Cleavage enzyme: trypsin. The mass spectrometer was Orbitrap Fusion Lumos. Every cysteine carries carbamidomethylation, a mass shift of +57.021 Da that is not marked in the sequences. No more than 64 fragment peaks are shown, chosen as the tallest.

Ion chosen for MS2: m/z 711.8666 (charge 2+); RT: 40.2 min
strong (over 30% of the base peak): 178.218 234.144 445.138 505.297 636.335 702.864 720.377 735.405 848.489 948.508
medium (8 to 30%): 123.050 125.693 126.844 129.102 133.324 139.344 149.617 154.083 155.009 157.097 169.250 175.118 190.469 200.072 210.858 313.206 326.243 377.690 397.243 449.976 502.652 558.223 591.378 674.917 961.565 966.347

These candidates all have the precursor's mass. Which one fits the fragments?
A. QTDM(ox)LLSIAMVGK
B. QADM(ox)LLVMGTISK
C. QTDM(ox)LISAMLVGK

It is B, QADM(ox)LLVMGTISK.

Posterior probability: 99%
Matched peaks: y2 (234.144) | y5 (505.297) | y6 (636.335) | y7 (735.405) | y8 (848.489) | y9 (961.565) | y1-H2O (129.102) | b4-NH3 (445.138) | b5-NH3 (558.223) | p-H2O²⁺ (702.864) | internal LLV (326.243)